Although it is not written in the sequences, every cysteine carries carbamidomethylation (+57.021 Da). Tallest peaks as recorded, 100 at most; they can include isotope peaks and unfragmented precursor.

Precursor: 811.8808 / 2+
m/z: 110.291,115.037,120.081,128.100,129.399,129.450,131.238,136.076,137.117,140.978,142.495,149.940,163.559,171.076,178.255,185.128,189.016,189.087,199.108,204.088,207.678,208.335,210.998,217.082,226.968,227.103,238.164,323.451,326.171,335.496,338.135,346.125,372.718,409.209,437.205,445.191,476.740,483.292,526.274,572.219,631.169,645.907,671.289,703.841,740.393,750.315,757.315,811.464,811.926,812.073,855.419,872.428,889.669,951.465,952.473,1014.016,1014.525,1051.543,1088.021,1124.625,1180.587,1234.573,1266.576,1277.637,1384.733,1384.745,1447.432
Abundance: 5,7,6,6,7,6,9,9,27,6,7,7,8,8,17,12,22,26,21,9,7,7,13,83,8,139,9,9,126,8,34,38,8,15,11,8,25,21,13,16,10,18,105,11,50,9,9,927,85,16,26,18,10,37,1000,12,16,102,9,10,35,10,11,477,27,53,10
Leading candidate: SEEPEVPDQEGLQR(+10.01) [high, 99%]
Calculated monoisotopic mass: 1621.7459 Da; Explained intensity: 59%; Backbone bonds with an ion: 9 of 13; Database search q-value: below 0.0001; Species: Homo sapiens; Measured neutral mass: 1621.747 Da; Residues the ladder does not order: S1-E2, Q9-E10, G11-Q13
Peak labels: 185.13 is y1; 189.09 is a2; 199.11 is EP-CO internal; 217.08 is b2; 227.10 is EP internal; 326.17 is PEV internal; 346.13 is b3; 476.74 is y8²⁺; 483.29 is y4; 526.27 is y9²⁺; 572.22 is b5; 671.29 is b6; 703.84 is y12²⁺; 740.39 is y6; 855.42 is y7; 952.47 is y8; 1051.54 is y9; 1180.59 is y10; 1277.64 is y11

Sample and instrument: The sample is from Homo sapiens. Sample conditions: strain: Jurkat T cells with heavy-labelled Raji B cells; material: PD-1-OST affinity-purified complexes from cell lysate; extract: Strep-Tactin affinity purification. The protease used was trypsin. Spectrometer: Orbitrap Fusion Lumos. Charge deconvolution was applied to those fragments whose charge was readable.